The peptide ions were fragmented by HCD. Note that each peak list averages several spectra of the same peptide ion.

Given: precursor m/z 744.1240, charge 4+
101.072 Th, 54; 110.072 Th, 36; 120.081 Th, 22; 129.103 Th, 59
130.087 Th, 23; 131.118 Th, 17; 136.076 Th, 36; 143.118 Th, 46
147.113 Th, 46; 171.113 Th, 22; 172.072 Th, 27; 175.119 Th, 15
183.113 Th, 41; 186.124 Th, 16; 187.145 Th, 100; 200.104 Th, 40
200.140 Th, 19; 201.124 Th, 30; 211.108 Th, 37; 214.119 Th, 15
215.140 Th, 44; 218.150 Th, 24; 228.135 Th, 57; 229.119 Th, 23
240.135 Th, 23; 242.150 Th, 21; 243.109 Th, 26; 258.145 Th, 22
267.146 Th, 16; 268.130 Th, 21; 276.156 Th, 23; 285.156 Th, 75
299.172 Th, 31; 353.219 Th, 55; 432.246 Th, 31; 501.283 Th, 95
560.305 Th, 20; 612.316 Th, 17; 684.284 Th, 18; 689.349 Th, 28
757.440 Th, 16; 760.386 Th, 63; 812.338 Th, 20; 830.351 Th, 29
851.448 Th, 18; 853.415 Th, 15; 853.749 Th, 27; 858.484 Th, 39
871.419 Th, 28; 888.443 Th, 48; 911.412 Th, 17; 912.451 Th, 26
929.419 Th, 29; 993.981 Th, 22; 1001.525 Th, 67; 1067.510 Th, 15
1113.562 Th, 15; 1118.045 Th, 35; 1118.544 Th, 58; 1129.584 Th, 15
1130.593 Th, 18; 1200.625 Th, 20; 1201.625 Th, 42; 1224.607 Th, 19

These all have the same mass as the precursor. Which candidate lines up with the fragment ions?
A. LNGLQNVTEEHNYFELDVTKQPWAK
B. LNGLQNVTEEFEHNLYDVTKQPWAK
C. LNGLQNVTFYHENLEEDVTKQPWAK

Option C: LNGLQNVTFYHENLEEDVTKQPWAK.

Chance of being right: 0.99
Marked peaks: 501.283 y4+, 285.156 b3+, 129.103 y1-H2O+, 1118.544 y18++ iso1, 228.135 b2+, 101.072 immonium Q, 147.113 y1+, 1201.625 y10+, 858.484 y7+, 211.108 b2-NH3+, 136.076 immonium Y, 110.072 immonium H, 1118.045 y18++, 299.172 internal GLQ, 201.124 y2-NH3+, 912.451 y15++, 218.150 y2+, 130.087 y1-NH3+, 120.081 immonium F, 993.981 y16++, 268.130 b3-NH3+, 200.140 a2+, 1224.607 y20++, 612.316 y5-NH3+, 267.146 b3-H2O+, 757.440 y6+, 1067.510 y17++